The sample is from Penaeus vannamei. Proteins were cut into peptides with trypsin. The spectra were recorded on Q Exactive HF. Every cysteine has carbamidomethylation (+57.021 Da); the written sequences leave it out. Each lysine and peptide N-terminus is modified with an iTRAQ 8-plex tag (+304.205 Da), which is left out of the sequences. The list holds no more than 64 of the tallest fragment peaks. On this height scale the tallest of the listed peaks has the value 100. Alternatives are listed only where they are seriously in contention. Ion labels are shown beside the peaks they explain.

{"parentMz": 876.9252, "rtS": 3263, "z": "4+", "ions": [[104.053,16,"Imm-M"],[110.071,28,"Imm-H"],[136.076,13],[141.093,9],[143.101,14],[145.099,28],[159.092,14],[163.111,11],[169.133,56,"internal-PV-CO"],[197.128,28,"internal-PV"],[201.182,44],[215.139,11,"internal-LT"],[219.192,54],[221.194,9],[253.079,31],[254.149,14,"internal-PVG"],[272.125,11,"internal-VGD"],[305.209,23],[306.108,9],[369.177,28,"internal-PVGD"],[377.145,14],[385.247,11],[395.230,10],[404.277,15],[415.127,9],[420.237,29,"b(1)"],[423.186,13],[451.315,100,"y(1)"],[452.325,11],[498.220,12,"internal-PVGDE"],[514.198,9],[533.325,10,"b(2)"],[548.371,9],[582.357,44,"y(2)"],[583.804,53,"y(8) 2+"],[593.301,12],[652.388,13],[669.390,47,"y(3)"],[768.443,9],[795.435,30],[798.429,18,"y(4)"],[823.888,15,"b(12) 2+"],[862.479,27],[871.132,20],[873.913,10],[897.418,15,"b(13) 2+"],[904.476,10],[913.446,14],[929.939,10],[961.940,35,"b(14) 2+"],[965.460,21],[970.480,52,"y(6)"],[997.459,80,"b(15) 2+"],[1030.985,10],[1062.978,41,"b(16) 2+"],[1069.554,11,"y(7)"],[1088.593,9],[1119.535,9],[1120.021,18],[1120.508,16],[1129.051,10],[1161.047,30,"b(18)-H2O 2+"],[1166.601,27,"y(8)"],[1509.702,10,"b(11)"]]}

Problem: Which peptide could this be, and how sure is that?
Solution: DLSNM(+15.99)EEGEIAHFEAMLTPVGDESMK
Certainty: 0.99
Lower-ranked matches: nothing close

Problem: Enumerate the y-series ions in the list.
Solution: y1, y2, y3, y4, y6, y7 and y8.